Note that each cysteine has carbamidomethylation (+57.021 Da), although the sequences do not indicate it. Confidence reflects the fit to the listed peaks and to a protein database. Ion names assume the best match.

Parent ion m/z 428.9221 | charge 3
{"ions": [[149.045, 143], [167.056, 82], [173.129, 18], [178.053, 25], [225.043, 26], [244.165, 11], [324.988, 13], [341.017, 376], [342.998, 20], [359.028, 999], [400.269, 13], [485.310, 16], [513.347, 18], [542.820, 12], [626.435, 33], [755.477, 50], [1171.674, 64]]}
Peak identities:
173.13: a2+
244.17: y2+
400.27: y3+
485.31: y8++
513.35: y4+
542.82: y9++
626.44: y5+
755.48: y6+
1171.67: y10+
Suggested sequence: ISDTLELLRPK [0.90]
Elemental formula: C57H101N15O18; Monoisotopic mass: 1283.7449 Da; Precursor error: -0.3 ppm; Bonds covered: 8 of 10; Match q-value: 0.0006; Protein match: Regulator of nonsense transcripts 2 (UPF2, Q9HAU5); Residues: 976-986

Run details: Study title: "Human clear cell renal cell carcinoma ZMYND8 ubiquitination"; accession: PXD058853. This sample is of Homo sapiens origin. The study asks how the ubiquitin ligase adaptor SPOP modifies ZMYND8 in clear cell renal cell carcinoma and drives mTOR inhibitor resistance. For this dataset, tagged ZMYND8 was co-expressed with ubiquitin and SPOP in 293T cells and immunopurified (anti-HA or anti-Flag) to map ubiquitination sites. Sample details: strain: HEK293T; material: cell lysate immunoprecipitate; genotype: overexpression of tagged ZMYND8, ubiquitin and SPOP. Proteins were digested with trypsin. Spectra from LTQ Orbitrap Elite. Processing: isotope clusters collapsed and converted to charge 1; other peaks left as measured.